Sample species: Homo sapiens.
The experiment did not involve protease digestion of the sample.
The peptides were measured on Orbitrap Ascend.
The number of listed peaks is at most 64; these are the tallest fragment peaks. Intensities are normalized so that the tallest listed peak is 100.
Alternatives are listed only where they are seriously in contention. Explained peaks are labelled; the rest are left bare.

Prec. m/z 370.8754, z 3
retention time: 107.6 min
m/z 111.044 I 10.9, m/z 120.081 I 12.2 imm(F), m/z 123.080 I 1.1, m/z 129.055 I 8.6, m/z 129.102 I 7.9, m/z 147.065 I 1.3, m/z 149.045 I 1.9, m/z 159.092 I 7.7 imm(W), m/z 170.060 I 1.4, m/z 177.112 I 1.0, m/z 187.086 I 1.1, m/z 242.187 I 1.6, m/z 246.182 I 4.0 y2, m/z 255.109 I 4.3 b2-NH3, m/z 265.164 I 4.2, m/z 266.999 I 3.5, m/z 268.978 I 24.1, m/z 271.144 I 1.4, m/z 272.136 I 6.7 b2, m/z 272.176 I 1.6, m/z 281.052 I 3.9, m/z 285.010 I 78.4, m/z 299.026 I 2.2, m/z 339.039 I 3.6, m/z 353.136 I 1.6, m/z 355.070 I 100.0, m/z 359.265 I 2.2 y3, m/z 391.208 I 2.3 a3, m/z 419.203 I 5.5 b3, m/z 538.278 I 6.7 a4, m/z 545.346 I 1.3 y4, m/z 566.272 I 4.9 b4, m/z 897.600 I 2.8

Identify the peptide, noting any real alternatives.
DRFFWLKV
Assignment confidence: 99%

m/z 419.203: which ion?
Peak m/z 419.203 -> b3: the first 3 residues (DRF), charge 1+.

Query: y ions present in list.
y2, y3 and y4.

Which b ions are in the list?
b2, b3 and b4.

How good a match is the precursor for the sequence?
Expected m/z 370.8747; deviation +2.0 ppm.